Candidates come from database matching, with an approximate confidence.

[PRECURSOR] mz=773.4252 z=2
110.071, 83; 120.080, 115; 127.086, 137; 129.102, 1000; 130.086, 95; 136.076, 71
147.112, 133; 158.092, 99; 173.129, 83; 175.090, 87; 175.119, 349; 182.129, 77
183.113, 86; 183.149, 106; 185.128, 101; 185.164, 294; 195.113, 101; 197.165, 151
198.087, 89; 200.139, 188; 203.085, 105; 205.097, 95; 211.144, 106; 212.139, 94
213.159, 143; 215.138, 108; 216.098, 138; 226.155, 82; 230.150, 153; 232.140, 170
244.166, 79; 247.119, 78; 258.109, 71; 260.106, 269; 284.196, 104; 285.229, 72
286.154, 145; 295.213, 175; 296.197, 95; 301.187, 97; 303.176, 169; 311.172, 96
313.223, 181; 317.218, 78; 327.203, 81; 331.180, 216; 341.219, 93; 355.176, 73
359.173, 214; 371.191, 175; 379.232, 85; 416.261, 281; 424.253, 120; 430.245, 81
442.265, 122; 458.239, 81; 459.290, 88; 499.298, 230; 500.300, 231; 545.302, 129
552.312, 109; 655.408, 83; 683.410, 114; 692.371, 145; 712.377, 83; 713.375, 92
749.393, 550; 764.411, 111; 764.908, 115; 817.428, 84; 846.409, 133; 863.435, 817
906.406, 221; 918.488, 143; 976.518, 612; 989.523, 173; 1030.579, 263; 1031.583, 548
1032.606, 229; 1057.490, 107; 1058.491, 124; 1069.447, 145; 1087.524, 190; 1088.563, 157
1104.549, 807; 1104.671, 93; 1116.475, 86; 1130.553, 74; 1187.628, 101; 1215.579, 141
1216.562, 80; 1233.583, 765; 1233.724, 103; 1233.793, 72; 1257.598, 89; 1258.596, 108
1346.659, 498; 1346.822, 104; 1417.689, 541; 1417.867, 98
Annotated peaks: 175.119 is y1 +R; 232.140 is y2 +G; 303.176 is y3 +A; 416.261 is y4 +L; 545.302 is y5 +E; 692.371 is y6 +F; 749.393 is y7 +G; 863.435 is y8 +N; 976.518 is y9 +L; 200.139 is b2 +KA; 313.223 is b3 +L; 442.265 is b4 +E; 683.410 is b6 +QL; 158.092 is y1-NH3; 846.409 is y8-NH3; 182.129 is b2-H2O; 183.113 is b2-NH3; 295.213 is b3-H2O; 296.197 is b3-NH3; 424.253 is b4-H2O; 552.312 is b5-H2O; 285.229 is a3; 655.408 is a6; 764.411 is precursor-H2O^2; 764.908 is precursor-NH3^2; 371.191 is LEQ internal; 120.080 is Imm-F
Ranked matches: {"KALEQLNGFELAGR": "99%"}
Formula: C68H112N20O21
Precursor mass error: +3.1 ppm
Intensity explained: 30%
Bond coverage: 12 of 13
From protein: RNA-binding protein 39 (RBM39, Q14498)
Residues: 306-319
Protein's organism: Homo sapiens
Observed mass: 1544.836 Da
Order not fixed by the main ion series: K1-A2

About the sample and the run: The sample was obtained from Homo sapiens. Recorded for this sample: clinical group: histologically normal; time: adult; material: CD8+ T cells; extract: basic reversed-phase peptide fractionation; method: basic reversed-phase fractionation, LTQ Orbitrap Elite; fraction: 15. Proteins were subjected to digestion with trypsin. Peptides were fragmented with HCD.